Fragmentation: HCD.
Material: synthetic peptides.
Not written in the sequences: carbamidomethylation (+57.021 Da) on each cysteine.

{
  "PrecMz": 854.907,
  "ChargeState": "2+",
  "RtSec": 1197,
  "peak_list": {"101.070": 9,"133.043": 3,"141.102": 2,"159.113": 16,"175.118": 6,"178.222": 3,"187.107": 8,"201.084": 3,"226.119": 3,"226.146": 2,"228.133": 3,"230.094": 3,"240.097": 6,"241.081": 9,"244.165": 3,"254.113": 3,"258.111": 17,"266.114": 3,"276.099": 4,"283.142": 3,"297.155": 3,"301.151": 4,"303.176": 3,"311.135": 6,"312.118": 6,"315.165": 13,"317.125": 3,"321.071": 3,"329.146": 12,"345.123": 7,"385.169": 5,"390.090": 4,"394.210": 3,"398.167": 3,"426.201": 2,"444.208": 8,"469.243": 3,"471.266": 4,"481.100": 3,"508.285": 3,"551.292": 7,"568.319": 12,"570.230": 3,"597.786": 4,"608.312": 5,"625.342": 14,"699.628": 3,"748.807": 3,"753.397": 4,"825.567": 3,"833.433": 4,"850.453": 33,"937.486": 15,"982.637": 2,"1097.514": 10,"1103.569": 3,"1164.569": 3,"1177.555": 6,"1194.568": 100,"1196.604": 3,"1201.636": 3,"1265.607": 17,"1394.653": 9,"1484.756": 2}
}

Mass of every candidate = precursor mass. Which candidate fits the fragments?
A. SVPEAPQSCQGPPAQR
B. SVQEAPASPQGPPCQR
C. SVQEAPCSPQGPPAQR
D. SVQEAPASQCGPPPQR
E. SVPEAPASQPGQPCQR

Option C, SVQEAPCSPQGPPAQR.

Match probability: 99%
Interpreted peaks: 101.070: imm(Q) | 133.043: imm(C(cam)) | 159.113: a2+ | 175.118: y1+ | 187.107: b2+ | 226.119: int PQ | 228.133: int VQ | 297.155: b3-H2O+ | 303.176: y2+ | 311.135: int QEA-H2O | 315.165: b3+ | 329.146: int QEA | 345.123: int PCS | 394.210: int PPAQ | 426.201: b4-H2O+ | 444.208: b4+ | 469.243: y9++ | 471.266: y4+ | 551.292: y5-NH3+ | 568.319: y5+ | 570.230: int PCSPQ | 597.786: y11++ | 608.312: y6-NH3+ | 625.342: y6+ | 753.397: y7+ | 833.433: y8-NH3+ | 850.453: y8+ | 937.486: y9+ | 1097.514: y10+ | 1194.568: y11+ | 1265.607: y12+ | 1394.653: y13+